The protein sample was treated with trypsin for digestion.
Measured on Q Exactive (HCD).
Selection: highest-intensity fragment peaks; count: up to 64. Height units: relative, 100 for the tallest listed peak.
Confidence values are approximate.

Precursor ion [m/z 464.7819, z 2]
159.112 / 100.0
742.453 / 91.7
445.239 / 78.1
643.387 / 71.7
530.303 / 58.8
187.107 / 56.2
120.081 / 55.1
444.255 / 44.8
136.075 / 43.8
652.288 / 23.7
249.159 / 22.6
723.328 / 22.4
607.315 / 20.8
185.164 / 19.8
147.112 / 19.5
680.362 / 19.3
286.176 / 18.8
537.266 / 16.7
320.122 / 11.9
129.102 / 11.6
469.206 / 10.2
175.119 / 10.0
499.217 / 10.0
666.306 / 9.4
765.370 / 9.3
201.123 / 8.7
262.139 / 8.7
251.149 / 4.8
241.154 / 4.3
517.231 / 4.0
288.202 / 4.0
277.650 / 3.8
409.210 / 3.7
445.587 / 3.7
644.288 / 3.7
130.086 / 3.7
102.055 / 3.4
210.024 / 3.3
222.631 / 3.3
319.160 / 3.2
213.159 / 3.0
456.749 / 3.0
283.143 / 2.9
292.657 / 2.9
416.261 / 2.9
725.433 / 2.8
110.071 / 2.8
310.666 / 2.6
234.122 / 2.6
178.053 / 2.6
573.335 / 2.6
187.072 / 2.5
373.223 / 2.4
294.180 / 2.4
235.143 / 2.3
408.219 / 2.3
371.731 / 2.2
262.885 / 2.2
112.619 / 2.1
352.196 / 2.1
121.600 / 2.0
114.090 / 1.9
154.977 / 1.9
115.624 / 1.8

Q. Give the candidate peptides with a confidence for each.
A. SVVINQLR, 0.99

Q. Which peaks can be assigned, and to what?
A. [(159.112, "a2"), (742.453, "y6"), (643.387, "y5"), (530.303, "y4"), (187.107, "b2"), (185.164, "int(VI-CO)"), (286.176, "b3"), (175.119, "y1"), (288.202, "y2"), (213.159, "int(VI)"), (416.261, "y3"), (725.433, "y6-NH3"), (371.731, "y6^2")]

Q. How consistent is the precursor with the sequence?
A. Calculated m/z 464.7824 implies an error of -1.0 ppm.